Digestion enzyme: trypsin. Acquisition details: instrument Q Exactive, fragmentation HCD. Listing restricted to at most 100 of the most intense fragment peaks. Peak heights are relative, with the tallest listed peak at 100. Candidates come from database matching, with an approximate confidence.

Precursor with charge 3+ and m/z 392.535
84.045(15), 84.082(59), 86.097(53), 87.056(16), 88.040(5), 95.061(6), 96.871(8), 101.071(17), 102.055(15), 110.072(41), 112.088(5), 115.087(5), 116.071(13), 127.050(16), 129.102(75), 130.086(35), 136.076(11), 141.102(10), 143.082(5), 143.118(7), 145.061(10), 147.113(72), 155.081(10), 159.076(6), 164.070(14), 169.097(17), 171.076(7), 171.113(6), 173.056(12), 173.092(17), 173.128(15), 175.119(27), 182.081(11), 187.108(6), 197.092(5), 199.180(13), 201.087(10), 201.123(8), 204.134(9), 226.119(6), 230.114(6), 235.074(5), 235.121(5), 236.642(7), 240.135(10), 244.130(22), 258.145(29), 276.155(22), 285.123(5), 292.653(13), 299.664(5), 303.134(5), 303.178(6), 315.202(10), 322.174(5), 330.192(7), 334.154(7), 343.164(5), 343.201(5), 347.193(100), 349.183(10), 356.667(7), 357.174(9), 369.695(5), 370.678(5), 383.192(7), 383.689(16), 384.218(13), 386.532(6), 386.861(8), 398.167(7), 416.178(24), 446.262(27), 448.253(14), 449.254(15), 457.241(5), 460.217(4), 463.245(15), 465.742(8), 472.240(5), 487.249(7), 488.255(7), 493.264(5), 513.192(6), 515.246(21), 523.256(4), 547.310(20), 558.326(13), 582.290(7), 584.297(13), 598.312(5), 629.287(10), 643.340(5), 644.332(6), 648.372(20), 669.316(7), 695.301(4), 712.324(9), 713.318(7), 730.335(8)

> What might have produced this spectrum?
GDKDVNTVAEK
ID confidence: very strong, 99%
Other contenders: nothing close

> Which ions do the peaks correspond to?
immonium E-18 = 84.045, immonium K-17 = 84.082, immonium N = 87.056, immonium D = 88.040, immonium E = 102.055, y1-18 = 129.102, y1-17 = 130.086, a2 = 145.061, y1 = 147.113, b2 = 173.056, y2-18 = 258.145, y2 = 276.155, y6-18(2+) = 322.174, internal KDV = 343.201, y3 = 347.193, b7-18(2+) = 356.667, parent-18(3+) = 386.532, parent-17(3+) = 386.861, b4-18 = 398.167, b4 = 416.178, y4 = 446.262, internal KDVN = 457.241, a5 = 487.249, b5 = 515.246, y5 = 547.310, b6 = 629.287, y6-18 = 643.340, y6-17 = 644.332, b7-18 = 712.324, b7 = 730.335

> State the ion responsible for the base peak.
m/z 347.193 is identified as y3, representing the last 3 residues (AEK), charge 1+.

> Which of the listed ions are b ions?
b2, b4, b5, b6 and b7.

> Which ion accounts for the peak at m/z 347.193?
The identity of the m/z 347.193 peak is y3: the last 3 residues (AEK), charge 1+.

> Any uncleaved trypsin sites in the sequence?
Missed after K3; count 1.